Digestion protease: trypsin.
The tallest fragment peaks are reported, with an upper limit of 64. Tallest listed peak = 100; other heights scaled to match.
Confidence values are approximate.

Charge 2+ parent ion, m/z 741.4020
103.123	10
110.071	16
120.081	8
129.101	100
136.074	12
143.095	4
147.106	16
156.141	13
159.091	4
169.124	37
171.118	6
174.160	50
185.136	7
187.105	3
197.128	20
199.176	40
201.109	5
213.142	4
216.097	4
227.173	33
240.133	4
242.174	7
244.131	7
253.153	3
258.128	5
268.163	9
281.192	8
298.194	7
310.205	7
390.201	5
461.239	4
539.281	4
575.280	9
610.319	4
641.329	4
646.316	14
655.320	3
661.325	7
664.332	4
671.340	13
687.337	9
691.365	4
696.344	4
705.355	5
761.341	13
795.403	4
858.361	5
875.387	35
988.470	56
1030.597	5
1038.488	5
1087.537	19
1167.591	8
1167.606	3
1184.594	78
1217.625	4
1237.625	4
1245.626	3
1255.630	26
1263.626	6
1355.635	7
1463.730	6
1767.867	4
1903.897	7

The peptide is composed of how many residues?
14 amino acid residues.

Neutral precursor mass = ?
A neutral mass of 1480.789 Da follows from (m/z − 1.00728) × 2.

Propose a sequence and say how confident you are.
LIAPVLNDANANEK
Match confidence: confident, 99%

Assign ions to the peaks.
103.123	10 unassigned
110.071	16 unassigned
120.081	8 unassigned
129.101	100 y1-H2O
136.074	12 unassigned
143.095	4 unassigned
147.106	16 unassigned
156.141	13 unassigned
159.091	4 unassigned
169.124	37 unassigned
171.118	6 unassigned
174.160	50 unassigned
185.136	7 unassigned
187.105	3 unassigned
197.128	20 unassigned
199.176	40 unassigned
201.109	5 unassigned
213.142	4 unassigned
216.097	4 unassigned
227.173	33 b2
240.133	4 unassigned
242.174	7 unassigned
244.131	7 unassigned
253.153	3 unassigned
258.128	5 unassigned
268.163	9 unassigned
281.192	8 unassigned
298.194	7 unassigned
310.205	7 unassigned
390.201	5 y3
461.239	4 y4
539.281	4 PVLND internal
575.280	9 y5
610.319	4 PVLNDA internal
641.329	4 unassigned
646.316	14 y6
655.320	3 unassigned
661.325	7 unassigned
664.332	4 unassigned
671.340	13 unassigned
687.337	9 unassigned
691.365	4 unassigned
696.344	4 unassigned
705.355	5 unassigned
761.341	13 y7
795.403	4 unassigned
858.361	5 y8-NH3
875.387	35 y8
988.470	56 y9
1030.597	5 unassigned
1038.488	5 unassigned
1087.537	19 y10
1167.591	8 unassigned
1167.606	3 unassigned
1184.594	78 y11
1217.625	4 unassigned
1237.625	4 y12-H2O
1245.626	3 unassigned
1255.630	26 y12
1263.626	6 unassigned
1355.635	7 unassigned
1463.730	6 unassigned
1767.867	4 unassigned
1903.897	7 unassigned

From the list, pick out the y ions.
y3, y4, y5, y6, y7, y8, y9, y10, y11 and y12.

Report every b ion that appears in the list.
b2.

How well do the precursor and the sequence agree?
The error is +0.6 ppm relative to the theoretical m/z of 741.4016.

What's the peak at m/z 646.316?
At m/z 646.316: y6, corresponding to the last 6 residues (ANANEK), charge 1+.